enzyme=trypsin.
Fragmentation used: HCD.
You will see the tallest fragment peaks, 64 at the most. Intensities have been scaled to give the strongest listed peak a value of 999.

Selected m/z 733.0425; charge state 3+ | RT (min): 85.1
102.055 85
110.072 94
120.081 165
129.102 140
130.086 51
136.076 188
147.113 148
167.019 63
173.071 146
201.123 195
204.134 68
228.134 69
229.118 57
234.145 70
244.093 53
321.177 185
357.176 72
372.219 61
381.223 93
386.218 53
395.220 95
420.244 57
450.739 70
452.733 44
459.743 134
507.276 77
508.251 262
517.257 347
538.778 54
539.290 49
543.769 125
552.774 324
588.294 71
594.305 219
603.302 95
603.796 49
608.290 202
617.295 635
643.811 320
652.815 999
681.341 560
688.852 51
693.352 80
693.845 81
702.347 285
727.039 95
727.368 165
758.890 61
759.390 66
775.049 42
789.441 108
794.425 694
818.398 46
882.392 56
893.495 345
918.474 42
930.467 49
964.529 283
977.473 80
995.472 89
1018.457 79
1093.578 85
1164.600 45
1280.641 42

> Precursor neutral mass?
2196.106 Da [(m/z − 1.00728) × 3].

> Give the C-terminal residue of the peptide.
Lysine, K.

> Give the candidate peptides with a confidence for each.
EGPVRLHEDAEAVLSSSVSSK, 0.99

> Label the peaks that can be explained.
b12^2+ 652.815
y8 794.425
b11^2+ 617.295
y7 681.341
b9^2+ 517.257
y9 893.495
b10^2+ 552.774
b12-18^2+ 643.811
b13^2+ 702.347
y10 964.529
b9-18^2+ 508.251
y6 594.305
b11-18^2+ 608.290
int. LS 201.123
y3 321.177
precursor-17^3+ 727.368
y1 147.113
y1-18 129.102
b8^2+ 459.743
b10-18^2+ 543.769
b7 789.441
b7^2+ 395.220
precursor-18^3+ 727.039
Imm-H 110.072
y11 1093.578
a1 102.055
y5 507.276
y2 234.145
b8-18^2+ 450.739
b14^2+ 13C 759.390
b14^2+ 758.890
y4 420.244
y11-17^2+ 538.778
b7-18^2+ 386.218
y1-17 130.086
b5 539.290
b18-17^2+ 930.467
y12 1164.600
b8 918.474

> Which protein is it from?
Mitochondrial coenzyme A transporter SLC25A42 (SLC25A42, Q86VD7), residues 7 to 27.

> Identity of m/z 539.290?
m/z 539.290 is identified as b5, representing the first 5 residues (EGPVR), charge 1+.

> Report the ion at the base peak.
m/z 652.815 is labelled b12^2+, which refers to the first 12 residues (EGPVRLHEDAEA), charge 2+.

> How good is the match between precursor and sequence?
Against the calculated m/z of 733.0414, the error is +1.6 ppm.